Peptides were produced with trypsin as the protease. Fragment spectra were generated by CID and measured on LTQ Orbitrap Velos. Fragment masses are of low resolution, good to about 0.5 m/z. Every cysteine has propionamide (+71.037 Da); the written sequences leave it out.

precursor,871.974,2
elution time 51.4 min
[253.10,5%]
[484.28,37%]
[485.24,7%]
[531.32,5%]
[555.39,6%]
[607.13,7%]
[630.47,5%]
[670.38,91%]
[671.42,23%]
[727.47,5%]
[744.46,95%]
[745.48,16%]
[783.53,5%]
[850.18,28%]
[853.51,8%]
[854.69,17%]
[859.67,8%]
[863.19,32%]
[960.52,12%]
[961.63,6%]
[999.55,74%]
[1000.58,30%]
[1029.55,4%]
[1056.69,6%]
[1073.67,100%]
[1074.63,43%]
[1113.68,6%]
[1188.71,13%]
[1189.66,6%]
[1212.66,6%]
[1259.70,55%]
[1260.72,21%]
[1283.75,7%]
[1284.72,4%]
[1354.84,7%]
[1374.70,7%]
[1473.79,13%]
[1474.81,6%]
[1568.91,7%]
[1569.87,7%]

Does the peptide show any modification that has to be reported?
No, none.

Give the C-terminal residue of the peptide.
Arginine, i.e. R.

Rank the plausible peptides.
LRVDADLTDNVAATIR (confidence 0.99)

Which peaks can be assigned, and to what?
1073.67 -> y10, 744.46 -> y7, 670.38 -> b6, 999.55 -> b9, 1259.70 -> y12, 1074.63 -> y10+i, 484.28 -> b4, 863.19 -> p-H2O²⁺, 1000.58 -> b9+i, 671.42 -> b6+i, 1260.72 -> y12+i, 745.48 -> y7+i, 1473.79 -> y14, 1188.71 -> y11, 960.52 -> y9, 859.67 -> y8, 1354.84 -> b13, 1283.75 -> b12, 1568.91 -> b15, 485.24 -> b4+i, 1569.87 -> b15+i, 1374.70 -> y13, 1189.66 -> y11+i, 1474.81 -> y14+i, 1113.68 -> b10, 555.39 -> b5, 961.63 -> y9+i, 1056.69 -> y10-NH3, 1212.66 -> b11, 630.47 -> y6, 727.47 -> y7-NH3, 783.53 -> b7, 531.32 -> y5, 253.10 -> b2-NH3, 1284.72 -> b12+i

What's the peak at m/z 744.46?
At m/z 744.46: y7, corresponding to the last 7 residues (NVAATIR), charge 1+.

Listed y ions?
y5, y6, y7, y8, y9, y10, y11, y12, y13 and y14.

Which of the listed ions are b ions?
b4, b5, b6, b7, b9, b10, b11, b12, b13 and b15.

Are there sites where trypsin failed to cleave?
Number missed: 1, directly after R2.